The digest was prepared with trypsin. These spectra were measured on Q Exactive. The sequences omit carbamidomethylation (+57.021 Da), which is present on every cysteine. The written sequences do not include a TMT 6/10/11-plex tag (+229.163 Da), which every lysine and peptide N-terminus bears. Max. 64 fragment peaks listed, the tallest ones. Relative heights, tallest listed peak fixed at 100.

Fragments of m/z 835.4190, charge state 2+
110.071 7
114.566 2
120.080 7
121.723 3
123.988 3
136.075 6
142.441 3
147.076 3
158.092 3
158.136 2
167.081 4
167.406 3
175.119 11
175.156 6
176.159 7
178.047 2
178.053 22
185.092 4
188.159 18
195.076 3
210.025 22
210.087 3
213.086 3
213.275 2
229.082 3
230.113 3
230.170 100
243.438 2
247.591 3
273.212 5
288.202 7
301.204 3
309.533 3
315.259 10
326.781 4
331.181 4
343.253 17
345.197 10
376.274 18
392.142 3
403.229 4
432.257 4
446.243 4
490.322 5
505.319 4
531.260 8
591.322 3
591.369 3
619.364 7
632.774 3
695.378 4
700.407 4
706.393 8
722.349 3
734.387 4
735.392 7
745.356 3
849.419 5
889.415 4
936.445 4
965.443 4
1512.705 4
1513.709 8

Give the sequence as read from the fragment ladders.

For precursor m/z 835.4190 and charge 2+: neutral mass 1668.823 Da.

From the C-terminus, the y series, with water plus one proton (19.018) as its origin:
y1 376.274: +357.256 = K(+229.16)
y2 505.319: +129.045 = E
y4 706.393: +201.074 = possibly N + S
y6 936.445: +230.052 = perhaps D + D
Between the last y ion and the whole peptide (MH+): 733.39 = an unresolved gap

We read the b series from the N-terminus, starting from a proton (1.007):
b1 343.253: +342.246 = L/I with the terminal +229.16
b2 490.322: +147.069 = F
b3 619.364: +129.042 = E
b4 734.387: +115.023 = D
b5 849.419: +115.032 = D

The complement of y 706.393 lies 115.03 from b 849.419: D

These steps get as far as LFEDDD(201.074 Da)EK, leaving the gaps open. Each L may be isoleucine.

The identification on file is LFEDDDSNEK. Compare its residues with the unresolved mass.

SN weighs 201.075, for the gap of 201.074.
Whole peptide: calculated 1668.825 Da, measured 1668.823.

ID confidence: 0.99
Assignments:
imm(F)	120.080
intact tag	230.170
a1	315.259
b1	343.253
y1	376.274
int FED	392.142
b2	490.322
y2	505.319
a3	591.369
b3	619.364
y4	706.393
b4	734.387
b5	849.419
y6	936.445